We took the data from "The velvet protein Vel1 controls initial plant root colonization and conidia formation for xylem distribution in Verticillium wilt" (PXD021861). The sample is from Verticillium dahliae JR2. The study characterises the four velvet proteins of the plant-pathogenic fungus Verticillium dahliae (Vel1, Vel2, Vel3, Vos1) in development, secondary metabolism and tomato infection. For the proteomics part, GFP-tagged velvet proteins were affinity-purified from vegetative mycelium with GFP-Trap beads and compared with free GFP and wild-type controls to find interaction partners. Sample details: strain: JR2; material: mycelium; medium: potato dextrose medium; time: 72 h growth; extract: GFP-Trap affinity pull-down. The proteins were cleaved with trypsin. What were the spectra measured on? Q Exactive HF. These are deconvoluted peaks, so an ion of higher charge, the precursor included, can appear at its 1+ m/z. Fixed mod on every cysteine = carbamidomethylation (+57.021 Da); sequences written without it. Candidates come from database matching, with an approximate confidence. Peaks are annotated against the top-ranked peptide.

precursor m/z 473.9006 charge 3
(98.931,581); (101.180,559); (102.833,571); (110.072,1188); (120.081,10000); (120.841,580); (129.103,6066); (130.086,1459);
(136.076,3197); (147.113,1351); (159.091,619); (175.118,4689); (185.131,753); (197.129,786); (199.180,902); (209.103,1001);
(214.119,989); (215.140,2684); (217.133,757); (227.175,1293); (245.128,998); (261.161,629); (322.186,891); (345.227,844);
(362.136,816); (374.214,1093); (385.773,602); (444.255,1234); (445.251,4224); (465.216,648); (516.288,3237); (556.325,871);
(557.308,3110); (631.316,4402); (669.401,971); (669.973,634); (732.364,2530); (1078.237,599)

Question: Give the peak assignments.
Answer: 175.12: y1; 374.21: y3; 445.25: y4; 516.29: y5; 631.32: y6; 732.36: y7; 214.12: b3; 465.22: y9-NH3^2; 362.14: internal M[+15.9949]DV

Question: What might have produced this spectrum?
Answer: GGVIM[+15.9949]DVTDAAQAR, 99%